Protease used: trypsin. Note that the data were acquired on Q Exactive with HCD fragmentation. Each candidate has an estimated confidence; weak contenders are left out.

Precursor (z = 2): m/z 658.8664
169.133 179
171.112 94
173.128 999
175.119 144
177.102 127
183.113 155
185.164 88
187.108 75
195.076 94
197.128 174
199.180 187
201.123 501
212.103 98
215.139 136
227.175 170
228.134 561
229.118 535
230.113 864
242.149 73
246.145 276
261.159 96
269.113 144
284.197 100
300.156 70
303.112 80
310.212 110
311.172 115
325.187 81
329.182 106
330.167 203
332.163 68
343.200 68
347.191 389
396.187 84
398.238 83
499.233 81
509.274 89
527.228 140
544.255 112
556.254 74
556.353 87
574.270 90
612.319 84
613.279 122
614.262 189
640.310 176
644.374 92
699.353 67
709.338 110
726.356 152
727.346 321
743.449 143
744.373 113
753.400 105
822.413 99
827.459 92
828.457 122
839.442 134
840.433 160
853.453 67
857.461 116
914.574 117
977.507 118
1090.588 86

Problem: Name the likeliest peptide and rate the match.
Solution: SIMGNAGILITQV (high, 99%)

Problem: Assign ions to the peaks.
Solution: 171.112 -> GI internal | 173.128 -> a2 | 183.113 -> b2-H2O | 197.128 -> IT-H2O internal | 199.180 -> IL-CO internal | 201.123 -> b2 | 212.103 -> TQ-H2O internal | 215.139 -> IT internal | 227.175 -> IL internal | 228.134 -> y2-H2O | 229.118 -> y2-NH3 | 230.113 -> TQ internal | 242.149 -> AGI internal | 246.145 -> y2 | 284.197 -> GIL internal | 303.112 -> MGN internal | 325.187 -> ITQ-H2O internal | 329.182 -> y3-H2O | 330.167 -> y3-NH3 | 332.163 -> b3 | 343.200 -> ITQ internal | 347.191 -> y3 | 556.254 -> b6-H2O | 574.270 -> b6 | 613.279 -> b7-H2O | 614.262 -> b7-NH3 | 726.356 -> b8-H2O | 727.346 -> b8-NH3 | 744.373 -> b8 | 839.442 -> b9-H2O | 840.433 -> b9-NH3 | 857.461 -> b9

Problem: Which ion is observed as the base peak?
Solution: The peak at m/z 173.128 is a2: the first 2 residues (SI), charge 1+, minus CO.

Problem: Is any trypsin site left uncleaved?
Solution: None present.

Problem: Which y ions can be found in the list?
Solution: y2 and y3.